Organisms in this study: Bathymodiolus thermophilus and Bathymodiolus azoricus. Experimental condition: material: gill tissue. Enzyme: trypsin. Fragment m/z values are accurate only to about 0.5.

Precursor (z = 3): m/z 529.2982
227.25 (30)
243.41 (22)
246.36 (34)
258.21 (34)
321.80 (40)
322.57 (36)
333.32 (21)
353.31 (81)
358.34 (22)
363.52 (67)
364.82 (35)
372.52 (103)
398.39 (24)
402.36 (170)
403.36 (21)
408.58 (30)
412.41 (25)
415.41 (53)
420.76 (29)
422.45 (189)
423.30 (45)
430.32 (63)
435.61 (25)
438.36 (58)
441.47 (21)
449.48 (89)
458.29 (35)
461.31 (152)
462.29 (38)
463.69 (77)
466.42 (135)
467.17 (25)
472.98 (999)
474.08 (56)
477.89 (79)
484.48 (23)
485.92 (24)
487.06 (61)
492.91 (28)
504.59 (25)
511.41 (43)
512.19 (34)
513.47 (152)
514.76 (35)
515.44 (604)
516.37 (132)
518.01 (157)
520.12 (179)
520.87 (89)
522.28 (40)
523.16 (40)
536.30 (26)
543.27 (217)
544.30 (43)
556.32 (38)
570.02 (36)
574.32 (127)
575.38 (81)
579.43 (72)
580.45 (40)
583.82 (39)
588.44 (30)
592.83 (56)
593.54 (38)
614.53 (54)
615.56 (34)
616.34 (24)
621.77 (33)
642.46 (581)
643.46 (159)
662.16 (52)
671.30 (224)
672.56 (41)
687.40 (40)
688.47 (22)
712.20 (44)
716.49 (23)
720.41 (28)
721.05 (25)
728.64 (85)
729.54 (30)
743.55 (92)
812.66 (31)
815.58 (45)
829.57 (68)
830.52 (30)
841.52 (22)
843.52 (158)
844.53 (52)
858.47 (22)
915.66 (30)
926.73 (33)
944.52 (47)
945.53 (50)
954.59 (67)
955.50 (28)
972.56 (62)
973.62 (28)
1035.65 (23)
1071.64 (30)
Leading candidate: KGDEIVTN[Deamidated]GGVIGVVK
How sure: 99%
Also possible: none in contention
Mods: deamidation on N8; Formula: C69H120N18O24; Bond coverage: 10 of 15; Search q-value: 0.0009; Order taken from the database: K1-E4, G13-V14, V15-K16
Identified fragments:
  472.98 y10^2+
  515.44 y5
  642.46 b6
  671.30 b14^2+ or y7
  543.27 b5
  422.45 y9^2+
  402.36 y4
  843.52 y9
  513.47 y11-H2O^2+
  516.37 y5 M+1
  372.52 b7^2+
  743.55 b7
  449.48 b9-H2O^2+
  728.64 y8
  430.32 b4
  972.56 b10
  614.53 y6
  844.53 y9 M+1
  544.30 b5 M+1
  246.36 y2
  1071.64 b11
  915.66 b9
  973.62 b10 M+1
  858.47 b8
  403.36 y4 M+1